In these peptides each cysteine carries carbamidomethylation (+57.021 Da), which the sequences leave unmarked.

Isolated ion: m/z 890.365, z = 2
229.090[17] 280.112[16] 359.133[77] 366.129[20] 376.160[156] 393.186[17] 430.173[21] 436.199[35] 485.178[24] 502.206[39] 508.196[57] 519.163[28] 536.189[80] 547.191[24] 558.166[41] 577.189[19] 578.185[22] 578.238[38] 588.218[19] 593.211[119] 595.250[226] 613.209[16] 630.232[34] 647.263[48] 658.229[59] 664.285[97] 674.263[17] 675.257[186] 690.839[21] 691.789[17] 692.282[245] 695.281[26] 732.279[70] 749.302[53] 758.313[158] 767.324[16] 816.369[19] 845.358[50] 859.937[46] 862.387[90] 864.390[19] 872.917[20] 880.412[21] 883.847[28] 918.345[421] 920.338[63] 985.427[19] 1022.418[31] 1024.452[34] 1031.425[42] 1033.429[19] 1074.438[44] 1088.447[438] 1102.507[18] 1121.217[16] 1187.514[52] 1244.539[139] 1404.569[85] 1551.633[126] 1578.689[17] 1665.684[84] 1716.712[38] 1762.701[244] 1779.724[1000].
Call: NNFCGVGICYGSM[Oxidation]ER 99%
Modified residues: oxidation on M13; Chemical formula: C72H110N22O25S3; Monoisotopic mass: 1778.7175 Da; Matched intensity: 78%; Bond coverage: 10 of 14; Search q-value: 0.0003; Organism: Mus musculus; Measured neutral mass: 1778.715 Da
Peaks accounted for: 229.090 b(2), 359.133 b(3)-NH3, 376.160 b(3), 508.196 a(4), 519.163 b(4)-NH3, 536.189 b(4), 593.211 b(5), 595.250 y(5), 664.285 a(6), 675.257 b(6)-NH3, 692.282 b(6), 732.279 b(7)-NH3, 749.302 b(7), 758.313 y(6), 767.324 y(13)-H2O 2+, 845.358 b(8)-NH3, 862.387 b(8), 918.345 y(7), 1022.418 b(9), 1024.452 y(9)-CH4SO, 1031.425 y(8), 1088.447 y(9), 1187.514 y(10), 1244.539 y(11), 1404.569 y(12), 1551.633 y(13), 1665.684 y(14), 1779.724 precursor

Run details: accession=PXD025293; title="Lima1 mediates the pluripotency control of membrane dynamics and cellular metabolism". Species of origin: Mus musculus. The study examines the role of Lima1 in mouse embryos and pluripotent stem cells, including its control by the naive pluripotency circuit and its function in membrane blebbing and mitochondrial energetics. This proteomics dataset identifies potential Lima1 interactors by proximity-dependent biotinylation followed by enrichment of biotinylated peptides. Proteins were proteolysed with trypsin. Measurements were performed with timsTOF Pro as the instrument. Charge deconvolution was applied to those fragments whose charge was readable.